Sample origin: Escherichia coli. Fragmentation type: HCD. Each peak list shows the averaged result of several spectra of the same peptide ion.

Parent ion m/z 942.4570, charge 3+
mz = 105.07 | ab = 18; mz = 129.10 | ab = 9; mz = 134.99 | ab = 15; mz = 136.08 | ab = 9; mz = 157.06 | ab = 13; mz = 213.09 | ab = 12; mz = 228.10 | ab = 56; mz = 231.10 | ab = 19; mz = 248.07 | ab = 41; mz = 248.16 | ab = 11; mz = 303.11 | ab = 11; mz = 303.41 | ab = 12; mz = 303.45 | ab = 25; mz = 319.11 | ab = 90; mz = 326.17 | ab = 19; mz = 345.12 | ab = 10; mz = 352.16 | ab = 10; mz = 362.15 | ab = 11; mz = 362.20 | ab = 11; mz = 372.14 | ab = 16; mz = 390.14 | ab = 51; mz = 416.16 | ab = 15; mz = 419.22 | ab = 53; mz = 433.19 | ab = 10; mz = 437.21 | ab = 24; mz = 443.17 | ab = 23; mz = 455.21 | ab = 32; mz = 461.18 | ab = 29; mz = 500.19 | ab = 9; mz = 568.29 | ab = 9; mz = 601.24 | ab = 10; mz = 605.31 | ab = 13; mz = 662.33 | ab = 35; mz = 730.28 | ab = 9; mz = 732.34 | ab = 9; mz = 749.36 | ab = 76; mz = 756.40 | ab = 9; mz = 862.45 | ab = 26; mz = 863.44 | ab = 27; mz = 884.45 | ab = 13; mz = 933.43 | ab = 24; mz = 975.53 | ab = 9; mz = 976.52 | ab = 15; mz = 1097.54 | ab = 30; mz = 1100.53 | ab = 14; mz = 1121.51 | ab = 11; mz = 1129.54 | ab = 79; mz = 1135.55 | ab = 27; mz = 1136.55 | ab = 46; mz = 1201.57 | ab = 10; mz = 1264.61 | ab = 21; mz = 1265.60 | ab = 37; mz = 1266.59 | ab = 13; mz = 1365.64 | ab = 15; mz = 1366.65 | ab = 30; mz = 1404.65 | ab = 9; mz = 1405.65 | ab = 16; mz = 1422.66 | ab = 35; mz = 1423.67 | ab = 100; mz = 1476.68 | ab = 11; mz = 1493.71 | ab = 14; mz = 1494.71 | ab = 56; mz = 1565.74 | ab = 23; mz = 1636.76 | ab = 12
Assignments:
136.08,imm. Y
326.17,b3
437.21,b4-H2O
455.21,b4
568.29,b5
756.40,y6
884.45,y8
1097.54,y19-CH4SO^2+
1100.53,y10
1129.54,y19^2+
1201.57,y11
Candidate sequences:
1) Q(-17.03)ITELPENQRWM(+15.99)VTSEGAFSYLAR - 0.90
PTMs: cyclisation to pyroglutamate on Q1 and oxidation on M12
Chemical formula: C125H189N33O40S
Monoisotopic mass: 2824.3490 Da
Cleavages seen: 7 of 23